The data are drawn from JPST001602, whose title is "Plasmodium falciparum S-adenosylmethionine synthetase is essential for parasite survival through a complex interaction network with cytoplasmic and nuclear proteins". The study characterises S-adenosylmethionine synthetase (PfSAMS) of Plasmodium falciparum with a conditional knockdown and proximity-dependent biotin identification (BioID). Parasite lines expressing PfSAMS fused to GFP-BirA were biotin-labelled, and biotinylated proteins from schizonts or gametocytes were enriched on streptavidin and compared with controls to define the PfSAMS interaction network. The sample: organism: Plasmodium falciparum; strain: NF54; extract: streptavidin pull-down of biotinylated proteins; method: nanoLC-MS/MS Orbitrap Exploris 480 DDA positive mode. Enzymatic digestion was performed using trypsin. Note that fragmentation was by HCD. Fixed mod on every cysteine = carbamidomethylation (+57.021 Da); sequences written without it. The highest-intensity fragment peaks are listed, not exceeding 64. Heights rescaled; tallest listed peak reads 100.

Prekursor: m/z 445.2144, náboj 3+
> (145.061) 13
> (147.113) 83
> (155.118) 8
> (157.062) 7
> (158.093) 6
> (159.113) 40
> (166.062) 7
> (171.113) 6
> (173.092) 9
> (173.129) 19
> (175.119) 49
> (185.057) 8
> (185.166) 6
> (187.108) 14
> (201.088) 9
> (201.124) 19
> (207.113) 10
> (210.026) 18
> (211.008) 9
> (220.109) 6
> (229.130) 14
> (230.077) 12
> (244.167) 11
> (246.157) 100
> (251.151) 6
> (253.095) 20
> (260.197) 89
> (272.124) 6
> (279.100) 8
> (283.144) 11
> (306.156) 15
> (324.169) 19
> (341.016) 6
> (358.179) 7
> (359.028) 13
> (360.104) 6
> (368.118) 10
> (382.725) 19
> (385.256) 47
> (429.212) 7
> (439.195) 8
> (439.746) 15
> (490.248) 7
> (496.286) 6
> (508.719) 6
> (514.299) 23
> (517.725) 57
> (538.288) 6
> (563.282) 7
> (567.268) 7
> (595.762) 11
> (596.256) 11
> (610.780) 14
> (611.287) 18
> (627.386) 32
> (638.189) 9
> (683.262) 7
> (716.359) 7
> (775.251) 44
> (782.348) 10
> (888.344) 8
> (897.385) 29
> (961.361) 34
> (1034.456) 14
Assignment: LSVHDDEYDIK (confidence 99%)
Modified residues: none; Chemical formula: C58H88N14O22; Theoretical neutral mass: 1332.6198 Da; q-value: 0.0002; Observed mass: 1332.621 Da
Peaks accounted for:
mz,ion
147.113,y1
260.197,y2
538.288,y4
782.348,y6
897.385,y7
1034.456,y8
517.725,y8²⁺
567.268,y9²⁺
610.780,y10²⁺
201.124,b2
508.719,y8-H2O²⁺
173.129,a2
306.156,int. SVH-H2O
324.169,int. SVH
360.104,int. DDE
368.118,int. HDD
439.195,int. SVHD
611.287,y10²⁺+i